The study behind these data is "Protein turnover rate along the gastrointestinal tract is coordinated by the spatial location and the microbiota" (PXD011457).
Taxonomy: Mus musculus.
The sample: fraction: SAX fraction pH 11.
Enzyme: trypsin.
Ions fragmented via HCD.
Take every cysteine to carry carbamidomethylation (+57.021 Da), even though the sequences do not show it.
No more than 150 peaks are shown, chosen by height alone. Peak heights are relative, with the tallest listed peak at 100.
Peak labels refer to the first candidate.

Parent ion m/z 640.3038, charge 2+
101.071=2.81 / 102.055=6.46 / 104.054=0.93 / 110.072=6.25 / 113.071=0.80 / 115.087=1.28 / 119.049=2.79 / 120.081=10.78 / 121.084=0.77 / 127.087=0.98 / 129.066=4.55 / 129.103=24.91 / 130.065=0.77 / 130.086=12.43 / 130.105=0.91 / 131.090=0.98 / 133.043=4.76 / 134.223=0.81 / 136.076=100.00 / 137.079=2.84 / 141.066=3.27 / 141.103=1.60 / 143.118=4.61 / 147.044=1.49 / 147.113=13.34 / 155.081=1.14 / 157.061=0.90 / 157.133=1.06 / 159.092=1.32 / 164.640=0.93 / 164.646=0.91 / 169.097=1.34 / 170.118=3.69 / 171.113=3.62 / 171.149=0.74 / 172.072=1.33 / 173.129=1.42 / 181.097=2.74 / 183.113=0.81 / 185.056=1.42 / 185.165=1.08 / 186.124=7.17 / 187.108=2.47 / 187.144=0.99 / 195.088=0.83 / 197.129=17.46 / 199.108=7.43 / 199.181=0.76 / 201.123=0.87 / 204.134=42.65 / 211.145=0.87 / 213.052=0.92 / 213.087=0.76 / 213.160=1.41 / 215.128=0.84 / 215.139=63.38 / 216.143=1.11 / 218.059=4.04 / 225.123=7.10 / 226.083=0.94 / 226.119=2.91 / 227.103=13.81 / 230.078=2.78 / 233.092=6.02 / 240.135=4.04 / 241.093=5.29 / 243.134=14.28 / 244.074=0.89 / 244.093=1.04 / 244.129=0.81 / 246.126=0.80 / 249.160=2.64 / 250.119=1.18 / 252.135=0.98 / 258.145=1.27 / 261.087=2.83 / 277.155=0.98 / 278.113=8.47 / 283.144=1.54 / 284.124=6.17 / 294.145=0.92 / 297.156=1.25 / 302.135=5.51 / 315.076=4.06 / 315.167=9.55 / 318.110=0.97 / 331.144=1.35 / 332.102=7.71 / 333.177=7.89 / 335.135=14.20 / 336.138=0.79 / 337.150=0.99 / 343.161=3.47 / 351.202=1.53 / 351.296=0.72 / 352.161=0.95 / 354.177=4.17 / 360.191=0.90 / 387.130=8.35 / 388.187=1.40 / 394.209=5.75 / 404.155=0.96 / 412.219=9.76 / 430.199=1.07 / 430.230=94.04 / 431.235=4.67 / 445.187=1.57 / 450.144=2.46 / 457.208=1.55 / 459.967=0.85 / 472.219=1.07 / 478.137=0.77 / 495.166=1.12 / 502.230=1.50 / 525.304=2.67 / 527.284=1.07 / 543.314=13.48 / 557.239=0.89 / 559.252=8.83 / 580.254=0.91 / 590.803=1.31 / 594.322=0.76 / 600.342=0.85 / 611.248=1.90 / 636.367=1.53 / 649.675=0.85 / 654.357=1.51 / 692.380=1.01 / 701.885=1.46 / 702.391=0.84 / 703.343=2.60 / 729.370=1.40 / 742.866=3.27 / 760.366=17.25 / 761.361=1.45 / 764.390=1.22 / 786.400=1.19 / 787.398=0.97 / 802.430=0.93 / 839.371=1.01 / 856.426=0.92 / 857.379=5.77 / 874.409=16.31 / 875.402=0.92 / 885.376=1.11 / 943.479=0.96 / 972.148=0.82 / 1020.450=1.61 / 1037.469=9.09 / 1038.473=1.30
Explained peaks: a1 = 102.06; y1-H2O = 129.10; y1-NH3 = 130.09; y1-H2O isotope = 130.11; y1-NH3 isotope = 131.09; immonium C(cam) = 133.04; immonium Y = 136.08; immonium Y isotope = 137.08; y1 = 147.11; internal NG = 172.07; y2-H2O = 186.12; y2-NH3 = 187.11; internal PE-CO = 199.11; y2 = 204.13; internal LP = 211.15; a2 = 215.14; a2 isotope = 216.14; internal GC = 218.06; b2-H2O = 225.12; internal PE = 227.10; b2 = 243.13; internal LY-CO = 249.16; internal YN-CO = 250.12; internal LY = 277.16; internal YN = 278.11; internal PEG = 284.12; y3-H2O = 315.17; internal GCL = 331.14; internal NGC = 332.10; y3 = 333.18; internal YNG = 335.14; internal YNG isotope = 336.14; b3-H2O = 388.19; y4-H2O = 412.22; y4 = 430.23; y4 isotope = 431.24; internal NGCL = 445.19; internal YNGC = 495.17; b4-H2O = 502.23; y5-H2O = 525.30; y5 = 543.31; b5-H2O = 559.25; y6 = 703.34; y7 = 760.37; y8-NH3 = 857.38; y8 = 874.41; y9-NH3 = 1020.45; y9 = 1037.47; y9 isotope = 1038.47
Peptide: ELYNGCLPEGK [99%]
Mods: only the fixed ones | Chemical formula: C55H86N14O19S | Monoisotopic mass: 1278.5914 Da | Bond coverage: 9 of 10 | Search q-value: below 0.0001 | Protein: Protein RRP5 homolog (Pdcd11, Q6NS46) | Position in protein: 1376-1386 | Measured neutral mass: 1278.593 Da